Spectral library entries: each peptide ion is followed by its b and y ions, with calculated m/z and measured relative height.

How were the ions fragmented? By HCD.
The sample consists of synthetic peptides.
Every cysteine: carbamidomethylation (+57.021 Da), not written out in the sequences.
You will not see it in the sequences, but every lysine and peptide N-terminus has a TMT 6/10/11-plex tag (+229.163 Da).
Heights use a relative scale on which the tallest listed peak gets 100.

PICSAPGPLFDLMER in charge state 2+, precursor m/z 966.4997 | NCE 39
175.119 62 y1
304.162 5 y2
327.223 4 b1
435.202 10 y3
440.307 32 b2
548.286 100 y4
600.338 26 b3
663.313 8 y5
687.370 44 b4
758.407 62 b5
912.481 21 b7
1020.518 5 y8
1174.593 27 y10
1245.630 4 y11
1332.662 6 y12
1384.713 8 b11
1492.692 6 y13

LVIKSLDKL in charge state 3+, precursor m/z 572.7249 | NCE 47
343.254 100 b1
442.323 68 b2
456.836 8 b4^2
489.360 56 y2
500.352 7 b5^2
555.407 21 b3
556.894 2 b6^2
581.384 5 y6^2
604.387 12 y3
614.407 17 b7^2
637.926 6 y7^2
687.460 5 y8^2
717.471 7 y4
804.503 17 y5
999.697 2 b5
1161.761 2 y6
1227.808 1 b7
1274.845 1 y7

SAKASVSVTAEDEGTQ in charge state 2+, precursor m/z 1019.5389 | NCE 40
147.076 73 y1
248.124 30 y2
317.202 20 b1
388.239 14 b2
594.871 86 b8^2
645.395 100 b9^2
680.914 23 b10^2
745.497 52 b3
802.948 73 b12^2
816.534 41 b4
903.566 55 b5
1002.635 30 b6
1089.667 48 b7
1188.735 9 b8
1289.783 16 b9
1604.890 9 b12

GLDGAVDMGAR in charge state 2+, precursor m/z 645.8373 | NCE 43
175.119 39 y1
246.156 4 y2
287.192 18 b1
303.178 6 y3
400.276 7 b2
434.218 100 y4
515.303 36 b3
549.245 4 y5
572.324 19 b4
643.361 37 b5
648.313 2 y6
742.430 7 b6
776.372 36 y8
857.457 34 b7
891.399 3 y9
988.497 3 b8
1045.519 2 b9

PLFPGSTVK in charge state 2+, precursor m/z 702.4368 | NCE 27
376.276 18 y1
440.307 33 b2
475.344 5 y2
576.392 4 y3
587.375 100 b3
663.424 3 y4
684.428 2 b4
720.445 5 y5
817.498 89 y6
828.482 2 b6
929.529 2 b7
964.567 15 y7
1028.598 4 b8
1077.651 3 y8

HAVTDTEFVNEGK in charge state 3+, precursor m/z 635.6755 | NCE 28
269.171 3 b3^2
319.695 3 b4^2
338.695 5 y4^2
367.229 6 b1
376.276 14 y1
377.208 15 b5^2
388.229 2 y5^2
427.732 24 b6^2
433.297 100 y2
438.266 8 b2
461.763 2 y6^2
492.253 99 b7^2
537.335 22 b3
562.340 40 y3
565.788 46 b8^2
615.322 7 b9^2
638.382 9 b4
672.343 1 b10^2
676.383 92 y4
736.865 5 b11^2
753.409 15 b5
775.451 20 y5
854.457 6 b6
922.520 5 y6
983.500 34 b7
1130.568 14 b8
1229.636 3 b9

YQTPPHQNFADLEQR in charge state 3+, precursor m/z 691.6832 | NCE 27
175.119 15 y1
303.178 67 y2
393.234 8 b1
432.220 8 y3
477.256 85 b6^2
521.292 19 b2
541.285 100 b7^2
545.304 54 y4
560.773 6 y9^2
598.307 65 b8^2
622.340 92 b3
629.302 8 y10^2
660.331 21 y5
671.841 42 b9^2
677.829 6 y11^2
707.359 21 b10^2
719.393 2 b4
726.355 44 y12^2
731.368 40 y6
764.873 52 b11^2
776.879 6 y13^2
821.415 10 b12^2
878.437 25 y7
885.936 25 b13^2
949.965 6 b14^2
953.504 21 b6
992.480 48 y8
1120.538 27 y9
1257.597 8 y10
1354.650 4 y11

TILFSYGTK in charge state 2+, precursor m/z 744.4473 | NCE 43
331.218 100 b1
376.276 32 y1
444.302 73 b2
477.323 14 y2
534.345 30 y3
557.386 50 b3
697.408 13 y4
704.454 15 b4
784.440 18 y5
791.486 10 b5
931.509 10 y6
954.550 2 b6
1011.571 2 b7
1044.593 6 y7
1157.677 2 y8

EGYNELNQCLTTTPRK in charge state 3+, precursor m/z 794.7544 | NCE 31
315.218 24 y3^2
359.213 95 b1
365.742 14 y4^2
376.276 95 y1
416.234 52 b2
466.790 19 y6^2
523.332 19 y7^2
579.298 67 b3
603.347 19 y8^2
629.430 48 y3
667.377 29 y9^2
693.341 100 b4
724.398 29 y10^2
730.477 14 y4
780.940 33 y11^2

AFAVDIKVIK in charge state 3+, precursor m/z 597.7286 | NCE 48
301.207 100 b1
376.276 86 y1
448.276 70 b2
473.347 9 y4^2
489.360 55 y2
519.313 75 b3
529.889 32 y5^2
587.402 7 y6^2
588.428 33 y3
602.379 21 b7^2
618.381 22 b4
636.936 4 y7^2
651.913 6 b8^2
672.455 2 y8^2
733.408 93 b5
745.989 3 y9^2
846.492 15 b6
945.686 4 y4